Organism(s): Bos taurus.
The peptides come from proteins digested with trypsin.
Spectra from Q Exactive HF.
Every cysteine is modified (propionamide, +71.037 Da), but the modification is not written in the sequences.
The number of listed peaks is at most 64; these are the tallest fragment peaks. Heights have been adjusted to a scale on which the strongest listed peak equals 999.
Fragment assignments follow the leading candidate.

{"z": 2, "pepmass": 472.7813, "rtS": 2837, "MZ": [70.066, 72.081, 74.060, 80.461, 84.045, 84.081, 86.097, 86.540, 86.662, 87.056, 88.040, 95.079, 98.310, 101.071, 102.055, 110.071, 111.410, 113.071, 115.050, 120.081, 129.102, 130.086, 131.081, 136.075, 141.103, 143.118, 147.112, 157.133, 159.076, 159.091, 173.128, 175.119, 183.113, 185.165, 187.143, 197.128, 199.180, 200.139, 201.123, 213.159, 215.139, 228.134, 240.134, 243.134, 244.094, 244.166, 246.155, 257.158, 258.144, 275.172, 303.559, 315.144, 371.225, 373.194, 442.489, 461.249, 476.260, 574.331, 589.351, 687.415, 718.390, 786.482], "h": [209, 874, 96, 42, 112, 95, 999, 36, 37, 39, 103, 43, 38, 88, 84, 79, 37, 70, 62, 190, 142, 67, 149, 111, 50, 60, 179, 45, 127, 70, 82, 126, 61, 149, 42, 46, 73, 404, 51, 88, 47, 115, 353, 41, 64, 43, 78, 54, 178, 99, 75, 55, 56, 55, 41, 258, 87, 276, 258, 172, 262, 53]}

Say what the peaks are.
| m/z | ion |
|---|---|
| 72.08 | imm(V) |
| 74.06 | imm(T) |
| 84.05 | imm(Q-NH3) |
| 84.08 | imm(K-NH3) |
| 86.10 | imm(L/I) |
| 101.07 | imm(Q) |
| 129.10 | y1-H2O |
| 130.09 | y1-NH3 |
| 131.08 | a2 |
| 147.11 | y1 |
| 159.08 | b2 |
| 159.09 | imm(W) |
| 173.13 | TV-CO internal |
| 183.11 | TV-H2O internal |
| 185.17 | VL-CO internal |
| 201.12 | TV internal |
| 213.16 | VL internal |
| 240.13 | b3-H2O |
| 257.16 | y2-H2O |
| 258.14 | b3 |
| 275.17 | y2 |
| 315.14 | WQ internal |
| 371.23 | b4 |
| 461.25 | y3 |
| 574.33 | y4 |
| 687.42 | y5 |
| 786.48 | y6 |

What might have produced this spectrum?
GTVLIWQK
Confidence: 99%